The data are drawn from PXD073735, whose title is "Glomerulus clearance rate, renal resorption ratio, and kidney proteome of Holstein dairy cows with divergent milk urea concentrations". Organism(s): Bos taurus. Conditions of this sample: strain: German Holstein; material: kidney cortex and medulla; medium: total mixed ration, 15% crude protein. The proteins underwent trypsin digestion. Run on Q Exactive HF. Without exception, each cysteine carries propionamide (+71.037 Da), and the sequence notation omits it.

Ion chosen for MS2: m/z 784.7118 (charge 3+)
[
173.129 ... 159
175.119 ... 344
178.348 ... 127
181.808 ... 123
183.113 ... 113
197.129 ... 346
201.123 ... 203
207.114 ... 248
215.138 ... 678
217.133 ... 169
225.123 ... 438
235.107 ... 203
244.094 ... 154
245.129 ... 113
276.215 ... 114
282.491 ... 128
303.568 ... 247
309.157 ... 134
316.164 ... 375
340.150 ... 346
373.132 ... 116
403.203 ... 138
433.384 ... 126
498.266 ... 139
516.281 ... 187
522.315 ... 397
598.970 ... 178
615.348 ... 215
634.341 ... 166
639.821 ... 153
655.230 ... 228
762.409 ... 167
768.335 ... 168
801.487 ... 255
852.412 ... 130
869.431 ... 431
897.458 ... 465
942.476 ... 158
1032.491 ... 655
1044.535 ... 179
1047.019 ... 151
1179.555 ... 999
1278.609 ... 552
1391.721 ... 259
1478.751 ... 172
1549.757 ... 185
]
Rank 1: ELDSNPFASLVFYW[+31.9898]EPLHR (prob. 90%)
Modified residues: dioxidation on W14; Chemical formula: C110H154N26O32; Explained intensity: 67%; Bond coverage: 10 of 18; Neutral mass: 2351.114 Da; Order not shown by the fragments: E1-N5, P6-F7, W14-E15, P16-H18
What each peak is: internal SL-CO (173.129), y(1) (175.119), internal SL-H2O (183.113), internal SL (201.123), a(2) (215.138), internal PF-CO (217.133), b(2)-H2O (225.123), internal PF (245.129), internal PFA (316.164), b(3)-H2O (340.150), internal PFASL (516.281), y(4) (522.315), internal PFASLV (615.348), y(5)-NH3 (634.341), y(9)^2 (639.821), y(6)-NH3 (852.412), y(6) (869.431), y(14)^2 (897.458), y(7) (1032.491), y(8) (1179.555), y(9) (1278.609), y(10) (1391.721), y(11) (1478.751), y(12) (1549.757)